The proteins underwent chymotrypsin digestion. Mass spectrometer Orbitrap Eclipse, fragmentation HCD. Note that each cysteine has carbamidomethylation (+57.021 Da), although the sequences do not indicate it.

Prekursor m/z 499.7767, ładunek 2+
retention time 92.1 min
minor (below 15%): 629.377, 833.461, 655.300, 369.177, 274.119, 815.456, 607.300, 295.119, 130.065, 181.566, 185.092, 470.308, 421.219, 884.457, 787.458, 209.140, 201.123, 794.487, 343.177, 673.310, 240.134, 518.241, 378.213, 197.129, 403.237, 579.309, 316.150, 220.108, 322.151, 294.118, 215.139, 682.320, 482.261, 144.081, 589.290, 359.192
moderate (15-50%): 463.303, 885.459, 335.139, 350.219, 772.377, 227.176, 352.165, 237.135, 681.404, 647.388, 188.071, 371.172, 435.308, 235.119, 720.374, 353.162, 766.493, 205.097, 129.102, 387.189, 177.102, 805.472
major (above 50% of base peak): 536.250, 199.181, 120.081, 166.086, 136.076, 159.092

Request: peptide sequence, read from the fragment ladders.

Taking the precursor at m/z 499.7767 with its charge of 2+, we get a neutral mass of 997.539 Da.

y-ion ladder, read starting at the C-terminus, from H2O plus a proton (19.018):
y1 166.086: +147.068 = F
y2 352.165: +186.079 = W
y4 536.250: +184.085 = maybe P + S; order not shown
y5 673.310: +137.060 = H
y6 772.377: +99.067 = V
y7 885.459: +113.082 = L/I
From the end of the y ladder to the whole peptide (MH+): 113.09 = L/I

b ions in order from the N-terminus, measured from a proton (1.007):
b2 227.176: +226.169 = a gap consistent with L/I + L/I
b4 463.303: +236.127 = maybe H + V; order not shown
b6 647.388: +184.085 = maybe P + S; order not shown
b7 833.461: +186.073 = W
From the final b ion to the full peptide (MH+, water subtracted): 147.07 = F

These singly charged ions give only part of the sequence: LLVH{184.085}WF. Any L could be I.

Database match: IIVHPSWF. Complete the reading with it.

PS accounts for the 184.085 gap (calc. 184.085).
Whole peptide: calculated 997.539 Da, measured 997.539.

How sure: confident
Peaks accounted for: 120.081 -> immonium F | 159.092 -> immonium W | 166.086 -> y1 | 185.092 -> int PS | 199.181 -> a2 | 209.140 -> int VH-CO | 227.176 -> b2 | 235.119 -> int HP | 237.135 -> int VH | 274.119 -> int SW | 322.151 -> int HPS | 350.219 -> int IVH | 352.165 -> y2 | 353.162 -> int PSW-H2O | 371.172 -> int PSW | 421.219 -> int VHPS | 435.308 -> a4 | 463.303 -> b4 | 518.241 -> y4-H2O | 536.250 -> y4 | 629.377 -> b6-H2O | 647.388 -> b6 | 655.300 -> y5-H2O | 673.310 -> y5 | 772.377 -> y6 | 805.472 -> a7 | 815.456 -> b7-H2O | 833.461 -> b7 | 885.459 -> y7